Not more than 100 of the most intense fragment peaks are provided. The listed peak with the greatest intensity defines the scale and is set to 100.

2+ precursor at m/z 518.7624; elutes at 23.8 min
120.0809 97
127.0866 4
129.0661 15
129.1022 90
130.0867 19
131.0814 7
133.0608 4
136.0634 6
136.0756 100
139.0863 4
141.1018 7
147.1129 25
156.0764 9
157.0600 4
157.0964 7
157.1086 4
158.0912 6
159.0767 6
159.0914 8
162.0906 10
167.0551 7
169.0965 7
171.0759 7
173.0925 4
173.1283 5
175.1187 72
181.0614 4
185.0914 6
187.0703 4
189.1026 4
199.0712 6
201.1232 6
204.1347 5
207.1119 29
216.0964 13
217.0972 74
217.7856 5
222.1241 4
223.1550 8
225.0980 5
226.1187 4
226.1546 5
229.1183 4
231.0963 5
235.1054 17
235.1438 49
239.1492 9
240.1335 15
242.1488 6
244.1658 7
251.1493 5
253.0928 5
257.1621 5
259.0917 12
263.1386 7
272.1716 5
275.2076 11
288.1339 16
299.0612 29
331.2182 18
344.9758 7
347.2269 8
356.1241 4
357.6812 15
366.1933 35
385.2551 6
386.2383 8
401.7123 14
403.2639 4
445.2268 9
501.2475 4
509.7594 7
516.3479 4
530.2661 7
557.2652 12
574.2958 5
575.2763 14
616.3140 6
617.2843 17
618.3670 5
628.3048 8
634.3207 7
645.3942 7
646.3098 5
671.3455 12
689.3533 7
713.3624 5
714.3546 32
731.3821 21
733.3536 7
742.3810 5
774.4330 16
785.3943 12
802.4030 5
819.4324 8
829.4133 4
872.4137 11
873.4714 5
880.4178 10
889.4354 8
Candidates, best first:
- FSAPSSERR - secure, 99%
Modified residues: none | Calculated mass: 1035.5098 Da | Error: +0.5 ppm | Share of listed intensity explained: 41% | Cleavages seen: 6 of 8 | Cleavage: one end was not made by the enzyme
Peak labels: 175.1187 [y1 +R] | 331.2182 [y2 +R] | 634.3207 [y5 +SSE] | 731.3821 [y6 +P] | 366.1933 [y6²⁺] | 802.4030 [y7 +A] | 401.7123 [y7²⁺] | 889.4354 [y8 +S] | 445.2268 [y8²⁺] | 235.1054 [b2 +FS] | 157.1086 [y1-H2O] | 158.0912 [y1-NH3] | 530.2661 [y4-NH3] | 616.3140 [y5-H2O] | 713.3624 [y6-H2O] | 714.3546 [y6-NH3] | 357.6812 [y6-NH3²⁺] | 785.3943 [y7-NH3] | 872.4137 [y8-NH3] | 217.0972 [b2-H2O] | 288.1339 [b3-H2O] | 207.1119 [a2] | 509.7594 [prec-H2O²⁺] | 557.2652 [internal-PSSER] | 120.0809 [immonium F]

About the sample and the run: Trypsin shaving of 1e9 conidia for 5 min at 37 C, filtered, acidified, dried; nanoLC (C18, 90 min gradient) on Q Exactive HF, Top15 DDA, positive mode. Experimental condition: material: conidial surface peptides (trypsin shaving); medium: potato dextrose agar. Peptides were generated by digestion with trypsin. Run on Q Exactive HF.